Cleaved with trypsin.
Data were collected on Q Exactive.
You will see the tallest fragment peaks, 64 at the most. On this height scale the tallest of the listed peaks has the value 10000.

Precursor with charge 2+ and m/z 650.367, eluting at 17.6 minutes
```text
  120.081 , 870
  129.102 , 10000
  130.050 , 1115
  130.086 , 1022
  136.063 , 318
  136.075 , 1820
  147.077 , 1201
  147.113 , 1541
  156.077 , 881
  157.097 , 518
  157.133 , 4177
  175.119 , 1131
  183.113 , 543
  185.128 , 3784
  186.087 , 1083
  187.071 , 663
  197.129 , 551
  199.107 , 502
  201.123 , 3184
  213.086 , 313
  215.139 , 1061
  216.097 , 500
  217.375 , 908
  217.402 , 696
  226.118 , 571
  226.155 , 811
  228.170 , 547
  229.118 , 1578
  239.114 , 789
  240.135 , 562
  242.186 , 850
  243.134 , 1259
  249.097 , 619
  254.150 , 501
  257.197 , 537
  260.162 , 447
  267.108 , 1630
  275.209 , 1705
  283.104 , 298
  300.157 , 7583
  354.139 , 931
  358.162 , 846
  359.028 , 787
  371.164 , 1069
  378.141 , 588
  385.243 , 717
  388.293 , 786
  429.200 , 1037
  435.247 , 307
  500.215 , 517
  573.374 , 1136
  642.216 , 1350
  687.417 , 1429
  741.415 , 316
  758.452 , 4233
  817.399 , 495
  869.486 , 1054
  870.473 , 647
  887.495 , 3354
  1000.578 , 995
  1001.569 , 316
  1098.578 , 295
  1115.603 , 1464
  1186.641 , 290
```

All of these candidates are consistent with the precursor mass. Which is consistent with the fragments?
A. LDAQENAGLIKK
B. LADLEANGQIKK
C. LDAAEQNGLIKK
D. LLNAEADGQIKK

Answer: B

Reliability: 0.99
Labelled peaks:
- 129.10: y1-H2O
- 130.09: y1-NH3
- 147.11: y1
- 157.13: a2
- 185.13: b2
- 186.09: int(AN)
- 187.07: int(AD)
- 201.12: int(DL-CO)
- 215.14: int(LE-CO)
- 229.12: int(DL)
- 242.19: int(IK)
- 243.13: int(LE)
- 257.20: y2-H2O
- 275.21: y2
- 300.16: b3
- 358.16: int(DLE)
- 388.29: y3
- 429.20: int(ADLE)
- 435.25: y8-H2O(2+)
- 573.37: y5
- 687.42: y6
- 758.45: y7
- 869.49: y8-H2O
- 870.47: y8-NH3
- 887.50: y8
- 1000.58: y9
- 1098.58: y10-NH3
- 1115.60: y10
- 1186.64: y11